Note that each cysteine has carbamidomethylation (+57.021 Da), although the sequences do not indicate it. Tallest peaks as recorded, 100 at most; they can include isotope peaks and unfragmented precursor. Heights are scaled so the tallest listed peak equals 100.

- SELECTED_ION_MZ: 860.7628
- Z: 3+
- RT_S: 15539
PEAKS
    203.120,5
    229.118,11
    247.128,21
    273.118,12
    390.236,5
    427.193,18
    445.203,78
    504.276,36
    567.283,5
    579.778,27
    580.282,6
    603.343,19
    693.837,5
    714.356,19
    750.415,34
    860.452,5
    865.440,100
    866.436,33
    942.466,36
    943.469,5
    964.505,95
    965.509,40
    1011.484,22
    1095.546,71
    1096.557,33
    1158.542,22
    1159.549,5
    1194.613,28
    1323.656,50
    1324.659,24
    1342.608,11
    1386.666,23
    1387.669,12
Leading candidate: ATSGQPGGLQNFVEVMVDFVNGSVK
How sure: high
Modifications: none | Molecular formula: C113H178N30O37S | Calculated mass: 2579.2690 Da | Precursor error: -0.9 ppm | Matched intensity: 85% | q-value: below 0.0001 | Protein match: ATP synthase subunit a (atpB, Q88BW8) | Location: 70-94 | Organism: Pseudomonas putida | Stretches of unproven order: A1-Q5, P6-N11, G22-K25
Peaks accounted for: y8+ 865.440 | y9+ 964.505 | b5+ 445.203 | y10+ 1095.546 | y12+ 1323.656 | y9+ isotope 965.509 | y5+ 504.276 | y7+ 750.415 | y8+ isotope 866.436 | y10+ isotope 1096.557 | y11+ 1194.613 | y12+ isotope 1324.659 | b14+ 1386.666 | b12+ 1158.542 | b11+ 1011.484 | y6+ 603.343 | b5-H2O+ 427.193 | internal-SGQ 273.118 | b14+ isotope 1387.669 | internal-VE 229.118 | y4+ 390.236 | internal-PGGLQN 567.283 | b12+ isotope 1159.549

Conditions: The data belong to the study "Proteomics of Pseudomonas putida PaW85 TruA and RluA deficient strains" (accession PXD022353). Sample origin: Pseudomonas putida KT2440. Conditions of this sample: strain: PaW85 (KT2440 isogenic); material: whole cells; genotype: truA deletion; medium: M9 glucose + casamino acids; time: mid-log phase. Digested with trypsin. The data come from LTQ Orbitrap XL.